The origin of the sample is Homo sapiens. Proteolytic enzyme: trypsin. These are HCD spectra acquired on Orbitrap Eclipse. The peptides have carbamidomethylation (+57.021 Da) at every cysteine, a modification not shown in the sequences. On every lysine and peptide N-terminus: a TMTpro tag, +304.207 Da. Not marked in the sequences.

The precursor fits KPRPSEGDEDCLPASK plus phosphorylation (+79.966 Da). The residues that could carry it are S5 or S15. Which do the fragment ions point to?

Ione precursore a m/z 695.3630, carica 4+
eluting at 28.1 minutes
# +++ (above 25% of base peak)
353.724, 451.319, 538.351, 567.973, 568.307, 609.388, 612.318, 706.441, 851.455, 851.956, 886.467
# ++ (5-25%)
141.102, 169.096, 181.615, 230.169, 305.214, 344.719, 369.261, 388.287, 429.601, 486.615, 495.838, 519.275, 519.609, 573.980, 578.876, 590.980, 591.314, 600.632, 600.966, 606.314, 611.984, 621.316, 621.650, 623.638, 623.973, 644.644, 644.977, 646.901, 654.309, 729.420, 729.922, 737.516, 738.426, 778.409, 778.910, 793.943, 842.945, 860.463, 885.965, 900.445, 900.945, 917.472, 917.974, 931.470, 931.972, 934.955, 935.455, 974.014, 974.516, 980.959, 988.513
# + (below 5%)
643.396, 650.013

A modification at S5 accounts for y2 at 538.351, y3 at 609.388 and y4 at 706.441, whereas one at S15 does not. The site turns out to be S5: KPRPS[Phospho]EGDEDCLPASK.

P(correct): 99%
Fragment annotation: 141.102 is internal PA-28, 169.096 is internal PA, 305.214 is whole tag, 344.719 is y4-18^2+, 353.724 is y4^2+, 369.261 is b1^2+, 451.319 is y1, 495.838 is b3^2+, 519.275 is b8^3+, 519.609 is b8^3+ isotope, 538.351 is y2, 578.876 is b5-98^2+, 600.632 is b10^3+, 600.966 is b10^3+ isotope, 609.388 is y3, 612.318 is y8^2+, 643.396 is b6-98^2+, 706.441 is y4, 729.420 is b8-98^2+, 729.922 is b8-98^2+ isotope, 737.516 is b1, 778.409 is b8^2+, 778.910 is b8^2+ isotope, 793.943 is b9-98^2+, 851.455 is b10-98^2+, 851.956 is b10-98^2+ isotope, 900.445 is b10^2+, 900.945 is b10^2+ isotope, 931.470 is b11-98^2+, 931.972 is b11-98^2+ isotope